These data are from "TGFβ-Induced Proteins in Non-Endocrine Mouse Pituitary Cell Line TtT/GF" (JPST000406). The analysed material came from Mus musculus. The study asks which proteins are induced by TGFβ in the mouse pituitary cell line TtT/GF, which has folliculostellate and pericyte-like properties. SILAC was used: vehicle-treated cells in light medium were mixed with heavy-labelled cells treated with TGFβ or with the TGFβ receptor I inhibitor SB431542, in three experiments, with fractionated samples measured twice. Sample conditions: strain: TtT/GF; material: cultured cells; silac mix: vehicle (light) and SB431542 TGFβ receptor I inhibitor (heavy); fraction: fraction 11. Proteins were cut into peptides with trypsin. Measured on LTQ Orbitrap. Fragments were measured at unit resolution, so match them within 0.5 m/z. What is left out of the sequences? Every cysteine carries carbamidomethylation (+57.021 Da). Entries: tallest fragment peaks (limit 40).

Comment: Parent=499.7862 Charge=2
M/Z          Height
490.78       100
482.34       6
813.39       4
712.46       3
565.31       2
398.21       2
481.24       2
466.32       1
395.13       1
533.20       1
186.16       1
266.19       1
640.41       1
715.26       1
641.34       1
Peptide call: ANTFVAELK[+6.0201] [secure]
Modifications: a heavy SILAC label on K9
Molecular formula: C39[13C]6H73N11O14
Precursor error: +3.9 ppm
Matched intensity: 89%
Bond coverage: 5 of 8
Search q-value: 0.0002
Protein: Malate dehydrogenase, mitochondrial (Mdh2, P08249)
Position in protein: 177-185
Neutral mass: 997.558 Da
Assignments:
490.78: parent-H2O++
813.39: y7
712.46: y6
565.31: y5
398.21: y7-H2O++
533.20: b5
266.19: y2
715.26: b7-H2O